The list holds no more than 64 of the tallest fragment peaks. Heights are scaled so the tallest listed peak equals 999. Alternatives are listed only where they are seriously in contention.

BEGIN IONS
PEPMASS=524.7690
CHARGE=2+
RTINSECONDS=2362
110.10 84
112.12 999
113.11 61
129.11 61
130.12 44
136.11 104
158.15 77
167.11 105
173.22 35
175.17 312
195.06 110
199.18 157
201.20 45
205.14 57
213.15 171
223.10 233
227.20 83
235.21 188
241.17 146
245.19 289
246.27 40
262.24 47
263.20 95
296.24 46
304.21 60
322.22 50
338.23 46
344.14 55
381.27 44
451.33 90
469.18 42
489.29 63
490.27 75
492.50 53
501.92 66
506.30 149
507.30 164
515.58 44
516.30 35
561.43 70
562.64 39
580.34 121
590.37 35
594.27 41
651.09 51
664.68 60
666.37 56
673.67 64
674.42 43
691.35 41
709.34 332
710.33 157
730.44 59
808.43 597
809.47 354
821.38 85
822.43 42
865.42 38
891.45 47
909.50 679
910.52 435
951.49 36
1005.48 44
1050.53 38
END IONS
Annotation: a1+ at 112.12, imm Y at 136.11, y1-NH3+ at 158.15, y1+ at 175.17, a2+ at 213.15, b2-H2O+ at 223.10, b2+ at 241.17, b3-H2O+ at 322.22, y2+ at 338.23, y3+ at 451.33, b4+ at 469.18, y4+ at 580.34, y5-H2O+ at 691.35, y5+ at 709.34, y5+ 13C at 710.33, y6+ at 808.43, y6+ 13C at 809.47, y7-H2O+ at 891.45, y7+ at 909.50, y7+ 13C at 910.52
Rank 1: (+42.01)-PTVEELYR (0.99)
Elemental formula: C47H73N11O16 | Explained intensity: 61%

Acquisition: Organisms in this study: Homo sapiens and Mus musculus. Sample details: extract: in-gel tryptic digest. Protease: trypsin. Recorded with HCD fragmentation (instrument: Orbitrap Fusion Lumos). MS2 resolution: low (0.5 m/z tolerance).